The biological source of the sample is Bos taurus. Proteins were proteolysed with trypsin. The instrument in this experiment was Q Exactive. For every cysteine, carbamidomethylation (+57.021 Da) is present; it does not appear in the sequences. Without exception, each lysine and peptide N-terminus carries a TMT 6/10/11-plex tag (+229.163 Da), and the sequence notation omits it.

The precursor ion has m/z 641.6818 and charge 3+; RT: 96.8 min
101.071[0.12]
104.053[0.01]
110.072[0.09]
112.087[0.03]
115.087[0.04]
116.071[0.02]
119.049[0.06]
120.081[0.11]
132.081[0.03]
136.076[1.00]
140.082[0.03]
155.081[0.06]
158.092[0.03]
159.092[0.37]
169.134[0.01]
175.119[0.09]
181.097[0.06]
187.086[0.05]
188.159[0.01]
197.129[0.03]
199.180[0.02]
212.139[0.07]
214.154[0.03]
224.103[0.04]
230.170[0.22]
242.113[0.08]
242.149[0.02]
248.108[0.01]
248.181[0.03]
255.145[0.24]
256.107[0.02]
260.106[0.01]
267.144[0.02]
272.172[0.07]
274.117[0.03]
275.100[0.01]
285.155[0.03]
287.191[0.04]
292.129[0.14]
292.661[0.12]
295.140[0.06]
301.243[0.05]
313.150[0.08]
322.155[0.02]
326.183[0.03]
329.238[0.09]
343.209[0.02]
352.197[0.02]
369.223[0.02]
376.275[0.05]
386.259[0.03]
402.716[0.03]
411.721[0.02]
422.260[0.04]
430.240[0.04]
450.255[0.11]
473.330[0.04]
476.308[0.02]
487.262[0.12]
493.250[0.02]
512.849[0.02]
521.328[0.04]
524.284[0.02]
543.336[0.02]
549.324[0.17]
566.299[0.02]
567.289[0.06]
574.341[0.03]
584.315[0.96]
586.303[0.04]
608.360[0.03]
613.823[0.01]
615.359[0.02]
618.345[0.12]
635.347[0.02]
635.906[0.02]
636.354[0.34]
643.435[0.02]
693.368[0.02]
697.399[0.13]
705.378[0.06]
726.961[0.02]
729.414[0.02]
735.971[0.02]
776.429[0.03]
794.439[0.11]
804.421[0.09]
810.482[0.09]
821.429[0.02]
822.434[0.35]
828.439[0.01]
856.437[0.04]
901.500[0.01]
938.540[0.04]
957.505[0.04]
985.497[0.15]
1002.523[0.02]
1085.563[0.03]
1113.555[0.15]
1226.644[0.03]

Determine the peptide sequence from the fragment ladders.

Converting the precursor at m/z 641.6818 (3+) to neutral mass gives 1922.024 Da.

With water plus a proton (19.018) as the starting point, the y ladder from the C-terminus reads:
y1 175.119: +156.101 = R
y2 272.172: +97.053 = P
y3 343.209: +71.037 = A
y4 430.240: +87.031 = S
y5 487.262: +57.022 = G
y6 584.315: +97.053 = P
y7 697.399: +113.084 = L/I
y8 810.482: +113.083 = L/I
y9 938.540: +128.058 = Q
Delta mass, final y ion to intact peptide (MH+): 984.49 = unidentified residues

We read the b series from the N-terminus, starting from a proton (1.007):
b1 287.191: +286.184 = G with the terminal +229.16
b2 450.255: +163.064 = Y
b3 549.324: +99.069 = V
b4 636.354: +87.030 = S
b5 822.434: +186.080 = W
b6 985.497: +163.063 = Y
b7 1113.555: +128.058 = Q
b8 1226.644: +113.089 = L/I

GYVSWYQLIPGSAPR matches; calculated mass 1922.025 Da. The masses do not tell L from I, so that choice is not read from the ladders.

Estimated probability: 99%
Ion assignments: y1 at 175.119; y2 at 272.172; y3 at 343.209; y4 at 430.240; y5 at 487.262; y6 at 584.315; y6^2 at 292.661; y7 at 697.399; y8 at 810.482; y9 at 938.540; b1 at 287.191; b2 at 450.255; b3 at 549.324; b4 at 636.354; b5 at 822.434; b6 at 985.497; b7 at 1113.555; b8 at 1226.644; y1-NH3 at 158.092; y2-NH3 at 255.145; y3-NH3 at 326.183; y6-H2O at 566.299; y6-NH3 at 567.289; b4-H2O at 618.345; b5-H2O at 804.421; a2 at 422.260; a3 at 521.328; a4 at 608.360; a5 at 794.439; a6 at 957.505; a7 at 1085.563; int(PG) at 155.081; int(QL-CO) at 214.154; int(PGS-H2O) at 224.103; int(PGS) at 242.113; int(QL) at 242.149; int(SW-H2O) at 256.107; int(SW) at 274.117; int(YQ) at 292.129; int(PGSA) at 313.150; imm. Q at 101.071; imm. R-NH3 at 112.087; imm. Y at 136.076; imm. W at 159.092; whole tag at 230.170